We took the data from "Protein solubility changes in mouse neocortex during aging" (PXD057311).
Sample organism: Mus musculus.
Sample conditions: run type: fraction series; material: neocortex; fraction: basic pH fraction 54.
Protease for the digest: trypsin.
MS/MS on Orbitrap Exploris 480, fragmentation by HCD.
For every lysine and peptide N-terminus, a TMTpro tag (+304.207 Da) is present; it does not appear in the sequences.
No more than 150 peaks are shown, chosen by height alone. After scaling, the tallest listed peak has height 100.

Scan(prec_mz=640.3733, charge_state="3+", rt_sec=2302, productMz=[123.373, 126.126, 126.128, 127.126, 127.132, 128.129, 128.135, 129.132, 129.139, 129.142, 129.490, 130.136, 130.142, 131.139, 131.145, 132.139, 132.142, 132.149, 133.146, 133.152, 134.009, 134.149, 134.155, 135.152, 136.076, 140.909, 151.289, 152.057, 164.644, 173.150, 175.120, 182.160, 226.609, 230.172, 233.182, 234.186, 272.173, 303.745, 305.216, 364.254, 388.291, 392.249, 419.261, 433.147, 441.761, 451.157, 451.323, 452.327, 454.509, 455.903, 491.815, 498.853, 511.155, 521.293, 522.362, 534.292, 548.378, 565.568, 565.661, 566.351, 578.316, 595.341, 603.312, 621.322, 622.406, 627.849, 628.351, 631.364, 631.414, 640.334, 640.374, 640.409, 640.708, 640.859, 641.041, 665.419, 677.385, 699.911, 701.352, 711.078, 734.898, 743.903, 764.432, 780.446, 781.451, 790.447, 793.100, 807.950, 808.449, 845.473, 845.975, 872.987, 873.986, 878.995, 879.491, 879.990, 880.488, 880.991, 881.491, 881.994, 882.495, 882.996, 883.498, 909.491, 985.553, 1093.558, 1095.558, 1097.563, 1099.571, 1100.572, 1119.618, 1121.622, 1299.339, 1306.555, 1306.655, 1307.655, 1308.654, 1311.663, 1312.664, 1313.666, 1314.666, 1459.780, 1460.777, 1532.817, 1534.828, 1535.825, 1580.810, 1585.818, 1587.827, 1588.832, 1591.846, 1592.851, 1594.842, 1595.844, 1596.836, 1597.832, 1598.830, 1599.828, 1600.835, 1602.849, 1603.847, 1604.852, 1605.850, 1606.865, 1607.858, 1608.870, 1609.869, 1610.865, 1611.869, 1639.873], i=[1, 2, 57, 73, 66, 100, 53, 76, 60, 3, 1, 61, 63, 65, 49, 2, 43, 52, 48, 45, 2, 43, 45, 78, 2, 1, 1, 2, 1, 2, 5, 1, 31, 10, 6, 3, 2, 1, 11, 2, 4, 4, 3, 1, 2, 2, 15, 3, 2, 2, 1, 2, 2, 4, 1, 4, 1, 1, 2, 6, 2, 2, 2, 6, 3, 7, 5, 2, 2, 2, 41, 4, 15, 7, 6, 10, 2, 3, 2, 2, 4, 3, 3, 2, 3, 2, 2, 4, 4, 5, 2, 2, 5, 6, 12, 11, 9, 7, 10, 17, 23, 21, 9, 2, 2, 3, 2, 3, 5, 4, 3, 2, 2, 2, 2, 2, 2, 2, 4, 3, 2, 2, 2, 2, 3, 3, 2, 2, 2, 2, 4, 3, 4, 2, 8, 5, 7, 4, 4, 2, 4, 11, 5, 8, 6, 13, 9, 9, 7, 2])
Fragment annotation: 128.129 reporter ion | 135.152 reporter ion | 129.132 reporter ion | 127.126 reporter ion | 127.132 reporter ion | 131.139 reporter ion | 130.142 reporter ion | 130.136 reporter ion | 129.139 reporter ion | 126.128 reporter ion | 128.135 reporter ion | 132.149 reporter ion | 131.145 reporter ion | 133.146 reporter ion | 133.152 reporter ion | 134.155 reporter ion | 132.142 reporter ion | 134.149 reporter ion | 640.374 precursor^3 | 451.323 y1 | 640.708 precursor^3 iso1 | 305.216 tag ion | 665.419 y3 | 627.849 b6^2 | 566.351 y2 | 641.041 precursor^3 iso2 | 628.351 b6^2 iso1 | 734.898 b8^2 | 392.249 b1 | 521.293 b2 | 764.432 y8^2 | 699.911 y7^2 | 129.142 reporter ion | 452.327 y1 iso1 | 126.126 reporter ion | 132.139 reporter ion | 780.446 y4 | 677.385 b7^2 | 364.254 a1 | 578.316 b3 | 909.491 y5
Candidate peptides:
* SEGKEDVDK (near certain)
Modifications: only the fixed ones
Chemical formula: C64[13C]21H142N14[15N]6O28
Theoretical neutral mass: 1918.0829 Da
Mass error: +7.9 ppm
Bonds covered: 8 of 8
Protein: Heat shock 70 kDa protein 4L (Hspa4l, P48722)
Observed mass: 1918.098 Da